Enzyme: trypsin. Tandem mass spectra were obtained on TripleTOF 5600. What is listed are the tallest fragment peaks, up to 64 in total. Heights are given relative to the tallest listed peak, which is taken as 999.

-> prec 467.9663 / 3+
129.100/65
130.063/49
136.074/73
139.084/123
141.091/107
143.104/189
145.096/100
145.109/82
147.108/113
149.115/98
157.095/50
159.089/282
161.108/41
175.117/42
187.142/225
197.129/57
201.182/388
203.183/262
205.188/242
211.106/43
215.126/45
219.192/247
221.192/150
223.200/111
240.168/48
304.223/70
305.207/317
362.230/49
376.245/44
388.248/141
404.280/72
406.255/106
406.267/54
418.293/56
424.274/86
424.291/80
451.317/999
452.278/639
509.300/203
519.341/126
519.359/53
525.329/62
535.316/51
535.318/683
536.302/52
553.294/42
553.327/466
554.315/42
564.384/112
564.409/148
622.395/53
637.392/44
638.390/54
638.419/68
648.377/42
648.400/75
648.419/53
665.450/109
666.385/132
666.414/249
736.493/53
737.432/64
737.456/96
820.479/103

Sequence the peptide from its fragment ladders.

For the precursor at m/z 467.9663 in charge state 3+, the neutral mass is 1400.877 Da.

y ladder, starting at 19.018 for water plus a proton, read from the C-terminus:
y1 451.317: +432.299 = K(+304.21)
y2 564.409: +113.092 = L/I
y3 665.450: +101.041 = T
y4 736.493: +71.043 = A
Delta mass, final y ion to intact peptide (MH+): 665.39 = an unread stretch

Reading the b ions from the N-terminus, with a proton (1.007) as the start:
b1 452.278: +451.271 = F with the terminal +304.21
b2 553.327: +101.049 = T
b3 666.414: +113.087 = L/I
b4 737.456: +71.042 = A
Going from the last b ion to the whole peptide (MH+ minus water): 646.42 = an unread stretch

Match: (itraq8)-FTLATLK(itraq8), calculated mass 1400.885 Da. Note that the steps do not separate L from I.

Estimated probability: 0.90
Next best: (itraq8)-FTLATIK(itraq8) 0.10
Ion assignments (first sequence): a1 = 424.291; y1 = 451.317; b1 = 452.278; a2 = 525.329; b2-H2O = 535.318; b2 = 553.327; y2 = 564.409; a3 = 638.419; b3-H2O = 648.400; y3-NH3 = 648.419; y3 = 665.450; b3 = 666.414; y4 = 736.493; b4 = 737.456; b5-H2O = 820.479